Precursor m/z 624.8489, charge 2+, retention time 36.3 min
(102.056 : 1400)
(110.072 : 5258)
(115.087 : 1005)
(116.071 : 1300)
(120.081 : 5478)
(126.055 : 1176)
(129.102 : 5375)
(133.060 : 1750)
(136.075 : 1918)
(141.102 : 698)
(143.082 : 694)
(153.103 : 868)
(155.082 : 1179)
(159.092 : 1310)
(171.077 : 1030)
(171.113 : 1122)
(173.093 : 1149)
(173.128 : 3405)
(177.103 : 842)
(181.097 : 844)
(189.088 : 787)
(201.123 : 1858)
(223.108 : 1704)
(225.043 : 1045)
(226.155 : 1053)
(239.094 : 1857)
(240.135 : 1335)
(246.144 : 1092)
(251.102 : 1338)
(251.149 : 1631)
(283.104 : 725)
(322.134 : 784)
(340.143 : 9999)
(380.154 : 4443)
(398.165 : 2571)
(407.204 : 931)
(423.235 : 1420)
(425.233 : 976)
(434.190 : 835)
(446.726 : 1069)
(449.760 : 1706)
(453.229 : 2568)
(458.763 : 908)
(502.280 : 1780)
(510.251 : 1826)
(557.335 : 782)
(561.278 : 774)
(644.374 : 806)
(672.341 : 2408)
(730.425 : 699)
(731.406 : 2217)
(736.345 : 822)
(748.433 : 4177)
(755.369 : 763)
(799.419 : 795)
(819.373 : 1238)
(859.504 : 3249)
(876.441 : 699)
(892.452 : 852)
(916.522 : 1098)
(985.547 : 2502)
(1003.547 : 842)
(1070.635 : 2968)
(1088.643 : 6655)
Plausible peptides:
* SLRISSSKGSLGG, 99%
Molecular formula: C51H93N17O19
Calculated monoisotopic mass: 1247.6834 Da
Precursor mass error: -0.1 ppm
Explained intensity: 20%
Cleavages seen: 8 of 12
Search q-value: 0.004
Protein's organism: Homo sapiens
Residues whose order the peaks leave open: S1-L2, R3-S5
Peaks accounted for: 133.06 y2; 173.13 a2; 201.12 b2; 246.14 y3; 449.76 b9-H2O(2+); 458.76 b9(2+); 502.28 b10(2+); 557.34 b5; 644.37 b6; 731.41 b7; 859.50 b8; 916.52 b9; 985.55 b10-H2O; 1003.55 b10

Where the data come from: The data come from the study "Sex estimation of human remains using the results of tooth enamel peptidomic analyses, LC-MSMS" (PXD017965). Sampled organism(s): Homo sapiens. Experimental condition: material: tooth enamel (archaeological remains). Take into account that no protease digestion was applied to these peptides. Spectrometer: Q Exactive.